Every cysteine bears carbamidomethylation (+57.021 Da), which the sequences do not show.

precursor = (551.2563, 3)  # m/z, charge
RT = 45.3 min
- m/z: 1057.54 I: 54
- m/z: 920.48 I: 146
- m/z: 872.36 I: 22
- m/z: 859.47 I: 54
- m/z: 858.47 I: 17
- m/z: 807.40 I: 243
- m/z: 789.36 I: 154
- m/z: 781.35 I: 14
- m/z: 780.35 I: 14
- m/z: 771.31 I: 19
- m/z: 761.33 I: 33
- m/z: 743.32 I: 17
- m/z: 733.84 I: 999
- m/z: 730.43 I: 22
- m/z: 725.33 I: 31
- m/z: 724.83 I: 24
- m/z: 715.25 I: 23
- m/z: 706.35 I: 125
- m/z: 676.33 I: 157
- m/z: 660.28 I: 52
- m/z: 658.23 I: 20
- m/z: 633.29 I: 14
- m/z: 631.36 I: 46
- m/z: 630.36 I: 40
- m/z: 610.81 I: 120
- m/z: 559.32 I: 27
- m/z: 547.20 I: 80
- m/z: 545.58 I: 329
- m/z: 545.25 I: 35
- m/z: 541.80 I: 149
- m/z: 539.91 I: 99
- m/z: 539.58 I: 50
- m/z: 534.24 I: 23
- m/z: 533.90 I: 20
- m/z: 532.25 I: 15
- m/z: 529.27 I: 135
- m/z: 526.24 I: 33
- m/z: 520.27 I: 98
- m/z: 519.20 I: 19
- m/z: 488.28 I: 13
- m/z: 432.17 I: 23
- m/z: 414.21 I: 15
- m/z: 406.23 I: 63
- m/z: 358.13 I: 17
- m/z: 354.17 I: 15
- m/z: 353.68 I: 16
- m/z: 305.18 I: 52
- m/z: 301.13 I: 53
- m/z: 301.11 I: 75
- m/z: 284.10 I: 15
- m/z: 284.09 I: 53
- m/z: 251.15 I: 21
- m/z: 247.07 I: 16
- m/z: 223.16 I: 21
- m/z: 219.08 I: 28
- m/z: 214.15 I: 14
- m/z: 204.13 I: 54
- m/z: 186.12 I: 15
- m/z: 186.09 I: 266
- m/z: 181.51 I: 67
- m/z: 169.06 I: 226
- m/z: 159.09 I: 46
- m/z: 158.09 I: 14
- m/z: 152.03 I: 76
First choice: GQDMYHITWNTTGK
Confidence: almost certain
Mods: none | Formula: C72H106N20O23S | Monoisotopic mass: 1650.7460 Da | Cleavages seen: 12 of 13 | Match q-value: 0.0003 | From protein: Dynein axonemal heavy chain 7 (CHLRE_05g244250v5, A0A2K3DSC5) | Position in protein: 282-295 | Species: Chlamydomonas reinhardtii | Precursor neutral mass: 1650.747 Da
Annotated peaks:
ion	m/z
y(12)++	733.84
precursor-NH3+++	545.58
b(2)	186.09
y(7)	807.40
b(2)-NH3	169.06
y(11)++	676.33
y(13)-NH3++	789.36
y(8)	920.48
y(9)++	529.27
y(6)	706.35
y(10)++	610.81
y(5)	520.27
int DMYH	547.20
b(3)	301.11
y(4)	406.23
y(2)	204.13
y(9)	1057.54
b(3)-NH3	284.09
int YH	301.13
y(3)	305.18
immonium W	159.09
precursor-H2O+++	545.25
y(12)-NH3++	725.33
int DM-CO	219.08
y(12)-H2O++	724.83
b(6)-NH3	715.25
int MYH	432.17
int HI-CO	223.16
int HI	251.15
b(6)-NH3++	358.13
int DM	247.07
y(6)++	353.68
y(13)+++	532.25
int YHI	414.21
y(2)-H2O	186.12
a(2)	158.09

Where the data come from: This sample is of Chlamydomonas reinhardtii origin. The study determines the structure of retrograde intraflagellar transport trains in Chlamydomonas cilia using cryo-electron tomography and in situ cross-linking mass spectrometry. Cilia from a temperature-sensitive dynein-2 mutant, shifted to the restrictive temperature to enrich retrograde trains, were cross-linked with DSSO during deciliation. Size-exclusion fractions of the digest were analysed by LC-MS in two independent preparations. Recorded for this sample: strain: CC-4422 (dhc1b-3, mt+); genotype: dhc1b-3 temperature-sensitive dynein-2 heavy chain mutant; material: cilia; treatment: 34 °C for 10 hours, in situ DSSO cross-linking; medium: Tris-acetate-phosphate (TAP); extract: DSSO cross-linked peptides, size exclusion chromatography fraction; fraction: SEC B12. Digest: trypsin. What were the spectra measured on? Orbitrap Eclipse.